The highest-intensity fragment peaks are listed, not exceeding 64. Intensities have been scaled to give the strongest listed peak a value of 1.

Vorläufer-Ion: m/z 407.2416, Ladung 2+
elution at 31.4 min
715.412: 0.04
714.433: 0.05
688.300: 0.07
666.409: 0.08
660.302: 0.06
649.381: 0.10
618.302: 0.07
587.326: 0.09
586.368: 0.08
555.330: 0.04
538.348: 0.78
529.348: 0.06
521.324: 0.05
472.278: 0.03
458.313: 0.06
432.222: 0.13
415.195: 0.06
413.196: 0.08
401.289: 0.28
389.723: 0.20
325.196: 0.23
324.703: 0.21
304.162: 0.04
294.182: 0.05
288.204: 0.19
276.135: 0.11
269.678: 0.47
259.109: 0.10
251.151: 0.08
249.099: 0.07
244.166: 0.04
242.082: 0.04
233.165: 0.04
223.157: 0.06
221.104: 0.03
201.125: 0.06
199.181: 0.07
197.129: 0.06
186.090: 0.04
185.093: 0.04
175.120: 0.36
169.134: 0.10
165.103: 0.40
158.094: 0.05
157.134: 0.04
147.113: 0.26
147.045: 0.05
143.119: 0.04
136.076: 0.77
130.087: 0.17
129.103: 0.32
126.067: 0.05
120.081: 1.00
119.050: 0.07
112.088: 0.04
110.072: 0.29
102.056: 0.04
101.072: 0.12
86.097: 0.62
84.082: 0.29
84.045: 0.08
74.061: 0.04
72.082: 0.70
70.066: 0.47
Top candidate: KGPVGMPK (prob. 45%)
Fragment assignments: {"y1": 147.11, "y2": 244.17, "y4": 432.22, "y1-18": 129.10, "y1-17": 130.09, "y4-17": 415.20, "imm P": 70.07, "imm V": 72.08, "imm K-17": 84.08}

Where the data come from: The biological material was derived from Homo sapiens. The sample: strain: HEK293T; material: cells; genotype: overexpression of Flag-tagged human RIPK1; treatment: anti-Flag pull-down of Flag-RIPK1; extract: anti-Flag immunoprecipitate, in-gel tryptic digest. The enzyme used for digestion was trypsin. The measurements used Orbitrap Fusion as the mass spectrometer and HCD for fragmentation.